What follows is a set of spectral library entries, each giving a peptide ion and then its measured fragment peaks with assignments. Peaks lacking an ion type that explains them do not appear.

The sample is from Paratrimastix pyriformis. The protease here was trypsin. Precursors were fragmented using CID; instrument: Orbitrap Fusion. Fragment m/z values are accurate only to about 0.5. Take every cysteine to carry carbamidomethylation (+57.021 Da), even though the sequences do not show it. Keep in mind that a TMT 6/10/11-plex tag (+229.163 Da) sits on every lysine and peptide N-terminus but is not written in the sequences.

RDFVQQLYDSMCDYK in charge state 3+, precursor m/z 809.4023
376.33	9	y(1)
438.38	4	b(5)²⁺
501.22	6	b(2)
502.43	22	b(6)²⁺
539.28	33	y(2)
540.33	9	y(2) M+1
558.99	18	b(7)²⁺
640.49	18	b(8)²⁺
648.32	2	b(3)
654.34	16	y(3)
698.17	100	b(9)²⁺
741.62	25	b(10)²⁺
747.59	3	b(4)
798.16	11	b(11)-H2O²⁺
814.32	3	y(4)
875.43	5	b(5)
876.41	2	b(5) M+1
887.24	12	b(12)²⁺
944.89	45	b(13)²⁺
1003.76	5	b(6)
1032.51	29	y(6)
1033.62	20	y(6) M+1
1116.74	3	b(7)
1117.77	2	b(7) M+1
1147.57	10	y(7)
1148.69	6	y(7) M+1
1310.65	6	y(8)
1311.60	5	y(8) M+1
Reliability: very strong, 99%

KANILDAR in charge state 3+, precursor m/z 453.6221
246.21	32	y(2)
557.44	100	b(6)²⁺
Reliability: very strong, 99%

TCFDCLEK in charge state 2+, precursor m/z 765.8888
303.22	3	a(1)
331.23	9	b(1)
376.30	31	y(1)
463.23	3	a(2)
487.26	2	y(2)-H2O
491.20	9	b(2)
505.29	15	y(2)
610.29	6	a(3)
618.35	9	y(3)
638.22	7	b(3)
753.37	100	b(4)
756.98	47	precursor-H2O²⁺
778.44	79	y(4)
876.43	2	y(5)-NH3
893.47	15	y(5)
913.44	10	b(5)
998.53	3	a(6)
1026.49	12	b(6)
1040.63	16	y(6)
1127.55	3	a(7)
1155.56	34	b(7)
1156.55	5	b(7) M+1
1183.55	2	y(7)-NH3
1200.64	23	y(7)
1201.67	2	y(7) M+1
Reliability: very strong, 99%

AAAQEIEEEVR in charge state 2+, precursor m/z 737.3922
273.31	21	a(1)
274.23	100	y(2)
301.21	43	b(1)
344.26	13	a(2)
372.20	41	b(2)
403.23	34	y(3)
404.18	11	y(3) M+1
443.23	33	b(3)
532.19	76	y(4)
571.28	35	b(4)
661.19	15	y(5)
700.25	93	b(5)
774.27	39	y(6)
813.43	45	b(6)
903.36	13	y(7)
942.44	64	b(7)
1014.40	11	y(8)-NH3
1031.36	11	y(8)
1071.48	34	b(8)
1102.51	21	y(9)
1173.60	37	y(10)
1200.56	55	b(9)
1299.73	18	b(10)
Reliability: very strong, 99%

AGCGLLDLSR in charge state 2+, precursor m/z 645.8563
245.18	3	y(2)-NH3
273.29	3	a(1)
301.31	5	b(1)
340.27	3	b(2)-H2O
357.30	5	y(3)-H2O
375.29	61	y(3)
376.28	3	y(3) M+1
473.29	2	y(4)-NH3
518.26	5	b(3)
575.28	7	b(4)
603.29	2	y(5)
636.94	22	precursor-H2O²⁺
660.35	4	a(5)
688.29	16	b(5)
689.44	1	b(5) M+1
801.45	13	b(6)
916.47	100	b(7)
933.48	3	y(8)
990.63	13	y(9)
1029.63	9	b(8)
1098.54	2	b(9)-H2O
1116.70	10	b(9)
Reliability: very strong, 99%